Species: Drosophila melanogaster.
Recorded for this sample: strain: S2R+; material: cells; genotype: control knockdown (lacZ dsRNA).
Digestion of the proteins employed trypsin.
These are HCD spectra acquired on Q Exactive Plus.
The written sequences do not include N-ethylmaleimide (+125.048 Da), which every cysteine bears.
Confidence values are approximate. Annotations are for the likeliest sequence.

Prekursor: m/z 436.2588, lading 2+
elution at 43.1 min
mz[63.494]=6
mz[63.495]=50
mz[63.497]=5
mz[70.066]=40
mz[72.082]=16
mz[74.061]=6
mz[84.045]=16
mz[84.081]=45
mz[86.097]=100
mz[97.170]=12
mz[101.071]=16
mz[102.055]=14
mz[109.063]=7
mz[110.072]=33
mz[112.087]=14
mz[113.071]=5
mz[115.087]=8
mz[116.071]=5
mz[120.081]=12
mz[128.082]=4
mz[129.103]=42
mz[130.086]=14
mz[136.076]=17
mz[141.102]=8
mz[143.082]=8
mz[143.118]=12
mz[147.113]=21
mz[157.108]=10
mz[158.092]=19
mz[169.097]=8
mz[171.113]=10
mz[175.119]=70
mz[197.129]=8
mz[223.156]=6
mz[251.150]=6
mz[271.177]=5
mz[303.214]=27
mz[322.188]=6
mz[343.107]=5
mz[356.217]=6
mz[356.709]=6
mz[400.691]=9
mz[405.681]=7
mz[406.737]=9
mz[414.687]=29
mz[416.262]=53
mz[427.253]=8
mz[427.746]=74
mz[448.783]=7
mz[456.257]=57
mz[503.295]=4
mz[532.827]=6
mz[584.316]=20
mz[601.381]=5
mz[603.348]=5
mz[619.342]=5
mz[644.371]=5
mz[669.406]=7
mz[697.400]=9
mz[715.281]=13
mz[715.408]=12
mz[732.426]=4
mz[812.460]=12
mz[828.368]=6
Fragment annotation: 84.05 is Imm-Q-NH3, 86.10 is Imm-L/I, 101.07 is Imm-Q, 112.09 is Imm-R-NH3, 157.11 is y1-H2O, 158.09 is y1-NH3, 175.12 is y1, 271.18 is y2-NH3, 416.26 is y3, 427.25 is parent-H2O^2, 427.75 is parent-NH3^2, 456.26 is b4, 584.32 is b5, 644.37 is y5, 669.41 is a6, 697.40 is b6, 715.41 is y6
What it could be:
#1 RALDQLR (confidence 0.80)
#2 RAIDQIR (confidence 0.20)
Leucine and isoleucine cannot be told apart here.
Measured neutral mass: 870.503 Da